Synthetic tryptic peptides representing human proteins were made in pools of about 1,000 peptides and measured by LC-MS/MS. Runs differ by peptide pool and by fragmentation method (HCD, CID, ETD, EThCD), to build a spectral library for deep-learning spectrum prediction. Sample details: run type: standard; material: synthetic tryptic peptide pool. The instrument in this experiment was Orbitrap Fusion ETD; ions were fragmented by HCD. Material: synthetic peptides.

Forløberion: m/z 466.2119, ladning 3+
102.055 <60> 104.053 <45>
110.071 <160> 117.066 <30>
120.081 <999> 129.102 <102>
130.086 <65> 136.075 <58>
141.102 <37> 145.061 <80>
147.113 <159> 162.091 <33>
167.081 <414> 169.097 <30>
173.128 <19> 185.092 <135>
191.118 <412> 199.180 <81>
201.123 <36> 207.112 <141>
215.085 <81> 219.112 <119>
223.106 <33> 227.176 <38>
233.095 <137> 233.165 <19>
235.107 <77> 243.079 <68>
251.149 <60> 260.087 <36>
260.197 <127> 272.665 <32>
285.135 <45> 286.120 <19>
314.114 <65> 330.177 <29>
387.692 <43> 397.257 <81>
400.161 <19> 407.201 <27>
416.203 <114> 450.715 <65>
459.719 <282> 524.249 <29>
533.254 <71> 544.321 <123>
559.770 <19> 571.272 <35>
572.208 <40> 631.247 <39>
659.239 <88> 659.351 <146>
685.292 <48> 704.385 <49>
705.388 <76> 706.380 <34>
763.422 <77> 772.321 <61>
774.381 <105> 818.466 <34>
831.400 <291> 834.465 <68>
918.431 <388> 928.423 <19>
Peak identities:
102.06  a1
104.05  immonium M
110.07  immonium H
117.07  SG-28 internal
120.08  immonium F
129.10  y1-18
130.09  y1-17
145.06  SG internal
147.11  y1
191.12  AF-28 internal
207.11  FS-28 internal
219.11  AF internal
233.10  a2
235.11  FS internal
243.08  b2-18
251.15  HI internal
260.09  SGD internal
260.20  y2
272.67  y4^2+
285.14  FH internal
314.11  b3-18
330.18  y5^2+
387.69  y6^2+
397.26  y3
400.16  DFH internal
407.20  y7-18^2+
416.20  y7^2+
450.72  y8-18^2+
459.72  y8^2+
524.25  y9-18^2+
533.25  y9^2+
544.32  y4
559.77  y10-18^2+
659.35  y5
774.38  y6
831.40  y7
918.43  y8
Peptide call: EMAFSGDDFHIK
Confidence: 0.99
Competing matches: none
Mods: none
Error: +0.7 ppm
Share of listed intensity explained: 74%
Bonds covered: 9 of 11
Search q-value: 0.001
Measured neutral mass: 1395.614 Da
Peptide ends: one end was not made by the enzyme
Stretches of unproven order: E1-A3